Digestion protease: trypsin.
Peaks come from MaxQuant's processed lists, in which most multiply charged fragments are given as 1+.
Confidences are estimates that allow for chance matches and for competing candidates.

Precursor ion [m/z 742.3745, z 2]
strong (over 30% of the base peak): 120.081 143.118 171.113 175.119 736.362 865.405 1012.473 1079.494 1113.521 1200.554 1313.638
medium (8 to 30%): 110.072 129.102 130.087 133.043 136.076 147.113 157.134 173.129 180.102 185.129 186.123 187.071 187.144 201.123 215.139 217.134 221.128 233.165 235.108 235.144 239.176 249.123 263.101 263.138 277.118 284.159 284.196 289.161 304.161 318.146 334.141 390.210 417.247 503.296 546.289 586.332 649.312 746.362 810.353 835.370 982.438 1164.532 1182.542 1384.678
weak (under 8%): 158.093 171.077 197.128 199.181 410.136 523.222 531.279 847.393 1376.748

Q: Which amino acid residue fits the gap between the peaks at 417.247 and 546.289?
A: Spacing 129.042 -> glutamate (E), residue mass 129.043.

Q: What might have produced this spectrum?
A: VALSTFEW[Trp->Kynurenin]EIER
P(correct): 90%

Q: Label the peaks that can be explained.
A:
  175.12 y1
  304.16 y2
  417.25 y3
  546.29 y4
  736.36 y5
  865.41 y6
  1012.47 y7
  1113.52 y8
  1200.55 y9
  1313.64 y10
  1384.68 y11
  171.11 b2
  284.20 b3
  158.09 y1-NH3
  847.39 y6-H2O
  1182.54 y9-H2O
  143.12 a2
  157.13 int. AL-CO
  173.13 int. LS-CO
  185.13 int. AL
  201.12 int. LS
  221.13 int. TF-CO
  249.12 int. TF
  277.12 int. FE
  120.08 immonium F

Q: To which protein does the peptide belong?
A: Ubiquitin-conjugating enzyme E2-22 kDa (LOC118264940, A0A9R0CYB4, Spodoptera frugiperda), residues 181 to 192 (other genes whose proteins hold it: 1).

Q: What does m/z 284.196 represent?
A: Ion: b3. m/z: 284.196. Corresponds to the first 3 residues (VAL), charge 1+.

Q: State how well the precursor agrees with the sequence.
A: Theoretical m/z = 742.3750, thus error = -0.7 ppm.

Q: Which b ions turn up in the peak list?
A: b2 and b3.